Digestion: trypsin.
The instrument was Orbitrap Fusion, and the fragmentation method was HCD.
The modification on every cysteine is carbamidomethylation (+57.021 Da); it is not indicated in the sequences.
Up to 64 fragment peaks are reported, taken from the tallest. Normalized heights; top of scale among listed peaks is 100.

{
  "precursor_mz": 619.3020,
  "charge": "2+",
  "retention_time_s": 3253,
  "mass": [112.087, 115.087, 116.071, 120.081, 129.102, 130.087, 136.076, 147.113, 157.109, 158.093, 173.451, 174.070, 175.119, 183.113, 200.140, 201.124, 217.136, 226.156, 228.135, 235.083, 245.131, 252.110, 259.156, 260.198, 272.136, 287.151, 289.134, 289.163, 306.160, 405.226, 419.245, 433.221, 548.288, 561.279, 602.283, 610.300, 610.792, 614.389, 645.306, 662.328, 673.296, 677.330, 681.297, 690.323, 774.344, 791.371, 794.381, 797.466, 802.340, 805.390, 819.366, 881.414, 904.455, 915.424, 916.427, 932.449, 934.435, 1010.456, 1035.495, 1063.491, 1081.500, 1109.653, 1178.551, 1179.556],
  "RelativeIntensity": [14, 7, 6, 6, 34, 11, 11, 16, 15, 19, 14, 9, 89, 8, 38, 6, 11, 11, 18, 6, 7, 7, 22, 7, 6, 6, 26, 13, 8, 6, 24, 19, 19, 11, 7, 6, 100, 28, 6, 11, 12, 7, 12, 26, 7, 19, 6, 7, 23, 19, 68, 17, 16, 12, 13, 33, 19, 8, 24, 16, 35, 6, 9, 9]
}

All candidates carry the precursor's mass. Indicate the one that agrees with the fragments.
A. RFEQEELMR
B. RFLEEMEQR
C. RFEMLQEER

The answer is A, RFEQEELMR. Looking at matched b and y ions, we get 14 for A, 4 for B and 6 for C.

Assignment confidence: near certain
Assignments:
* 610.792 = p-NH3++
* 175.119 = y1
* 819.366 = b6
* 1081.500 = y8
* 932.449 = b7
* 690.323 = b5
* 289.134 = y2-NH3
* 419.245 = y3
* 1035.495 = a8
* 802.340 = b6-NH3
* 934.435 = y7
* 548.288 = y4
* 791.371 = a6
* 433.221 = b3
* 158.093 = y1-NH3
* 805.390 = y6
* 1063.491 = b8
* 904.455 = a7
* 157.109 = y1-H2O
* 112.087 = immonium R-NH3
* 916.427 = y7-H2O
* 673.296 = b5-NH3
* 915.424 = b7-NH3
* 217.136 = int. LM-CO
* 662.328 = a5
* 561.279 = b4
* 306.160 = y2
* 677.330 = y5
* 245.131 = int. LM
* 120.081 = immonium F
* 610.300 = p-H2O++
* 287.151 = b2-NH3
* 405.226 = a3
* 272.136 = b4-H2O++